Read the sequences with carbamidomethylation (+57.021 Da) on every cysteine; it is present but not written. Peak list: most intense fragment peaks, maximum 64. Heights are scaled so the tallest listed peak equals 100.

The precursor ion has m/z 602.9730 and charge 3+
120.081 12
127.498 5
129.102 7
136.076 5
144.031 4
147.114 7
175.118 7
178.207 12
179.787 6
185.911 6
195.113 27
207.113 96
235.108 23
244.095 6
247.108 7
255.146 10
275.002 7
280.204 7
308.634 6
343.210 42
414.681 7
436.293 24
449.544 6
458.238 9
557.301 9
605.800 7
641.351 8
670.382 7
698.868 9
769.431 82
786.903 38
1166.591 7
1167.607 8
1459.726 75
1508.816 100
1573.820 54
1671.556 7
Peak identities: 175.12 y1+ +R, 343.21 y3+ +AP, 458.24 y4+ +D, 557.30 y5+ +V, 670.38 y6+ +L, 1459.73 y12+, 786.90 y13++ +L, 235.11 b2+ +SF, 255.15 y2-NH3+, 207.11 a2+, 120.08 imm(F)
Candidate: SFLDM(+15.99)ERELLVDAPR
How sure: high
Monoisotopic mass: 1805.8982 Da; Organism: Trichoplusia ni; Observed mass: 1805.897 Da

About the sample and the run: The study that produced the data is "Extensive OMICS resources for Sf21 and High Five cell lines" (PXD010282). Organisms in this study: Spodoptera frugiperda and Trichoplusia ni. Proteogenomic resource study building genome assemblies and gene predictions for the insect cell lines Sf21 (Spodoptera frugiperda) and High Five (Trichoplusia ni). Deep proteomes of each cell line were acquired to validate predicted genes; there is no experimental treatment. Sample details: strain: High Five; material: cells; extract: tryptic peptides, high pH reversed-phase prefractionated; method: MaxQuant Andromeda peak list, HCD FTMS. Peptides were produced with trypsin as the protease. Charge deconvolution was applied to those fragments whose charge was readable.